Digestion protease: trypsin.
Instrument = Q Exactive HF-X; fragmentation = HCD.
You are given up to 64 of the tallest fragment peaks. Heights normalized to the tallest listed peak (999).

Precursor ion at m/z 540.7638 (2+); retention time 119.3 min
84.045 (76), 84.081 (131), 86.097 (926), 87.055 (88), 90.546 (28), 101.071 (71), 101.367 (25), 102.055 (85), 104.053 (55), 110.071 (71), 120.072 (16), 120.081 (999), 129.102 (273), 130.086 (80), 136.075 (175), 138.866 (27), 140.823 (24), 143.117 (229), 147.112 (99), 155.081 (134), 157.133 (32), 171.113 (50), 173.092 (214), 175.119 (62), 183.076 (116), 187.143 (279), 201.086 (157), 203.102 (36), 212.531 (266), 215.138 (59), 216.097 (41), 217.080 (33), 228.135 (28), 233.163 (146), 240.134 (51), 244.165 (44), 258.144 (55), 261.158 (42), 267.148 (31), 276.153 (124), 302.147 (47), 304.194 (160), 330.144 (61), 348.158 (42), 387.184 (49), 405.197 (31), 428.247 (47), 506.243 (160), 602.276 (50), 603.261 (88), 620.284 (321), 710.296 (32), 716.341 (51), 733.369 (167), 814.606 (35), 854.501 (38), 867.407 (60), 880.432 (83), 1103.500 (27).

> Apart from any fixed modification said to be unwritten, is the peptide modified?
None.

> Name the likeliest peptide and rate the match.
EAFLNTEEK
ID confidence: almost certain

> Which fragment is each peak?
{"imm(E-H2O)": 84.045, "imm(K-NH3)": 84.081, "imm(L/I)": 86.097, "imm(N)": 87.055, "a1": 102.055, "imm(F)": 120.081, "y1-H2O": 129.102, "y1-NH3": 130.086, "y1": 147.112, "a2": 173.092, "b2-H2O": 183.076, "b2": 201.086, "internal-NT": 216.097, "internal-LN": 228.135, "internal-FL-CO": 233.163, "y2-H2O": 258.144, "internal-FL": 261.158, "y2": 276.153, "b3-H2O": 330.144, "b3": 348.158, "y3-H2O": 387.184, "y3": 405.197, "y4": 506.243, "y5-H2O": 602.276, "y5-NH3": 603.261, "y5": 620.284, "y6-NH3": 716.341, "y6": 733.369, "y7": 880.432}